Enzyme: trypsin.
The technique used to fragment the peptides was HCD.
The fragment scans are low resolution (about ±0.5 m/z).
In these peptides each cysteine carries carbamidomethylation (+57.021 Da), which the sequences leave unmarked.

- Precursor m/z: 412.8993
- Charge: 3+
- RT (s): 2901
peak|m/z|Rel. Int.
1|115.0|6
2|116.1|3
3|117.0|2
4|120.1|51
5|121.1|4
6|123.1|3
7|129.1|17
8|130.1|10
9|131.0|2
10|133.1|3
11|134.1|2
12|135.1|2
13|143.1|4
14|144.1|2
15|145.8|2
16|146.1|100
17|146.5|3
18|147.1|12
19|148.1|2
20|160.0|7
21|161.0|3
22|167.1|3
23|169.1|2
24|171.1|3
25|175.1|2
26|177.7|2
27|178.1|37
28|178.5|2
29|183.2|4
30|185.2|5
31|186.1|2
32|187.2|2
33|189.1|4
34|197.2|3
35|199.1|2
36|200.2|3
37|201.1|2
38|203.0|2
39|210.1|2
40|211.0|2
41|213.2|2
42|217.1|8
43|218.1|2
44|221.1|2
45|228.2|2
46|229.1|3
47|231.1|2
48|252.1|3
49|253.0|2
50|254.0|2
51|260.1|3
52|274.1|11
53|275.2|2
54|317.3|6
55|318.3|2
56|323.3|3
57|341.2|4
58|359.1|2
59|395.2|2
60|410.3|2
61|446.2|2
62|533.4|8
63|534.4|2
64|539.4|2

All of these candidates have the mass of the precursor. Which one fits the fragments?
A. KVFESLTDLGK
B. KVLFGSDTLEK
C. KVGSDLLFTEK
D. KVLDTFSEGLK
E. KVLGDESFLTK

KVLDTFSEGLK, labeled D. Per candidate, the matched b and y ions number 8 for A, 5 for B, 6 for C, 11 for D and 5 for E.

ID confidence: 0.99
Annotation: immonium F at 120.1 | y1-H2O at 129.1 | a2 at 200.2 | b2 at 228.2 | y2 at 260.1 | y3 at 317.3 | y4 at 446.2 | y5 at 533.4 | y5+i at 534.4